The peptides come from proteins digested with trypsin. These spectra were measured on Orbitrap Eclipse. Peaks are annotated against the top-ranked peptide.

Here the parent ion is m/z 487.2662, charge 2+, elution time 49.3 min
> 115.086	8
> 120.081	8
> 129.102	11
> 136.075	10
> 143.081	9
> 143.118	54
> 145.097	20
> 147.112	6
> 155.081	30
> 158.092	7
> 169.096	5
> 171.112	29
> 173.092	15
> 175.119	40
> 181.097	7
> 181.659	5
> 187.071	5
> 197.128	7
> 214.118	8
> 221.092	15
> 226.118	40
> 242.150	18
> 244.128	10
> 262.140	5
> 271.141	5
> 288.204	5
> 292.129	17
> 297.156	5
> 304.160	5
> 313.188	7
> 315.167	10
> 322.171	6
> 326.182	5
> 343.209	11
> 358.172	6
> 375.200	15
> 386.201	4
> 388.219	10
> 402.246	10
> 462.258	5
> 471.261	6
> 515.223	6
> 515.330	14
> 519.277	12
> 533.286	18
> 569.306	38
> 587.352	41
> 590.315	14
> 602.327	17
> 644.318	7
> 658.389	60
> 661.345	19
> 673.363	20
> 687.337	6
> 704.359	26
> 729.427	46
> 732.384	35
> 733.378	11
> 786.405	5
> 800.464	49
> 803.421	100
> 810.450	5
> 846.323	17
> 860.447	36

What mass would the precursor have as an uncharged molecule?
(m/z − 1.00728) × 2 = 972.518 Da.

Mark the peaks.
| m/z | ion |
|---|---|
| 175.119 | y_1 |
| 288.204 | y_2 |
| 533.286 | y_4 |
| 661.345 | y_5 |
| 732.384 | y_6 |
| 803.421 | y_7 |
| 171.112 | b_2 |
| 242.150 | b_3 |
| 313.188 | b_4 |
| 158.092 | y_1-NH3 |
| 644.318 | y_5-NH3 |
| 143.118 | a_2 |
| 271.141 | internal-AAQ |

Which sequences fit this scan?
AVAAQNMLR
Confidence in the match: confident, 98%
Next best: none found
Further peaks fit a co-eluting peptide: ATAAAVLAER [z=2] - b_2 173.092, b_3 244.128, y_2 304.160, b_4 315.167, y_3 375.200, b_5 386.201, y_5 587.352, y_6 658.389, y_7 729.427, y_8 800.464